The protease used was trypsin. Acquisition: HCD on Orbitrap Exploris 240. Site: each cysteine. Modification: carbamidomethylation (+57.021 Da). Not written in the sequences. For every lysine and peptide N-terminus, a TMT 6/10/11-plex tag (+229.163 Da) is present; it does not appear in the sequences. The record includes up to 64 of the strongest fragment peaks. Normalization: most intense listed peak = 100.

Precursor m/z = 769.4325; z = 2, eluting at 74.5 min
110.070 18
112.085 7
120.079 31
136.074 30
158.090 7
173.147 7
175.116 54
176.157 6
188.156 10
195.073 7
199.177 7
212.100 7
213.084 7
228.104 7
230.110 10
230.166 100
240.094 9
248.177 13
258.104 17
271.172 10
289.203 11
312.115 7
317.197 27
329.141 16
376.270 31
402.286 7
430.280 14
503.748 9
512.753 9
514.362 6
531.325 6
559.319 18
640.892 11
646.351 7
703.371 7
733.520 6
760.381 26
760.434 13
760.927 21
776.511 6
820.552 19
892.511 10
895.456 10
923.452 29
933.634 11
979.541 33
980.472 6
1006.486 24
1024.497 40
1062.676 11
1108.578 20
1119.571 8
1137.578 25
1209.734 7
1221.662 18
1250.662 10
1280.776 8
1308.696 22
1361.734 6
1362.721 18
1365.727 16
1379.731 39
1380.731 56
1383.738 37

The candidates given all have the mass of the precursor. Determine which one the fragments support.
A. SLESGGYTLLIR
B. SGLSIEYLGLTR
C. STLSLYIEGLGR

A fits best. b and y ion matches: 15 for A, 4 for B and 4 for C.

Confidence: secure, 99%
Peak labels:
  175.116 y1
  514.362 y4
  892.511 y8
  979.541 y9
  1108.578 y10
  1221.662 y11
  317.197 b1
  430.280 b2
  559.319 b3
  646.351 b4
  703.371 b5
  923.452 b7
  1024.497 b8
  1137.578 b9
  1250.662 b10
  158.090 y1-NH3
  271.172 y2-NH3
  1006.486 b8-H2O
  1119.571 b9-H2O
  289.203 a1
  402.286 a2
  531.325 a3
  895.456 a7
  112.085 imm. R-NH3
  136.074 imm. Y
  230.166 cleaved tag